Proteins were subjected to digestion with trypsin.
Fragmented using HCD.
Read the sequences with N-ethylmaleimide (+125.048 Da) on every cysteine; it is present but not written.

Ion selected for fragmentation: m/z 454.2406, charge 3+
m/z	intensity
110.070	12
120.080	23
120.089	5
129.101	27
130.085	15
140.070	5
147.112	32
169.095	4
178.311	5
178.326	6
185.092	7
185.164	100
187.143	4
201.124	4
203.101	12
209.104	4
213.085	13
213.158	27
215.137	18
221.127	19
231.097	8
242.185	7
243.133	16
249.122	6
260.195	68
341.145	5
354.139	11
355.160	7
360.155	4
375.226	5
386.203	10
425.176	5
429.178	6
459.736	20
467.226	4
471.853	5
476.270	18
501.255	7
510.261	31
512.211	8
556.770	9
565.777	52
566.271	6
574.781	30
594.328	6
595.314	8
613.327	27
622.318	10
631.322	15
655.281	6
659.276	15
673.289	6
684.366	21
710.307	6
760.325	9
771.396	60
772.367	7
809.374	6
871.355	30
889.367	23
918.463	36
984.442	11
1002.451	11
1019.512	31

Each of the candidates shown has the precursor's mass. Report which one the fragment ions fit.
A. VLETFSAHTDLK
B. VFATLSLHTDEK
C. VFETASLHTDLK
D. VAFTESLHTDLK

Select A (VLETFSAHTDLK). b and y ions that find a matching peak: 15 for A, 2 for B, 6 for C and 6 for D.

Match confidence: 99%
Peak identities: {"147.112": "y1 +K", "260.195": "y2 +L", "375.226": "y3 +D", "476.270": "y4 +T", "613.327": "y5 +H", "684.366": "y6 +A", "771.396": "y7 +S", "386.203": "y7 2+", "918.463": "y8 +F", "459.736": "y8 2+", "1019.512": "y9 +T", "510.261": "y9 2+", "574.781": "y10 2+ +E", "631.322": "y11 2+ +L", "213.158": "b2 +VL", "129.101": "y1-H2O", "130.085": "y1-NH3", "242.185": "y2-H2O", "595.314": "y5-H2O", "501.255": "y9-H2O 2+", "565.777": "y10-H2O 2+", "566.271": "y10-NH3 2+", "622.318": "y11-H2O 2+", "185.164": "a2", "203.101": "int(ET-CO)", "209.104": "int(AH)", "213.085": "int(ET-H2O)", "215.137": "int(LE-CO)", "221.127": "int(TF-CO)", "231.097": "int(ET)", "243.133": "int(LE)", "249.122": "int(TF)", "354.139": "int(HTD)", "425.176": "int(AHTD)", "467.226": "int(HTDL)", "110.070": "imm(H)", "120.080": "imm(F)"}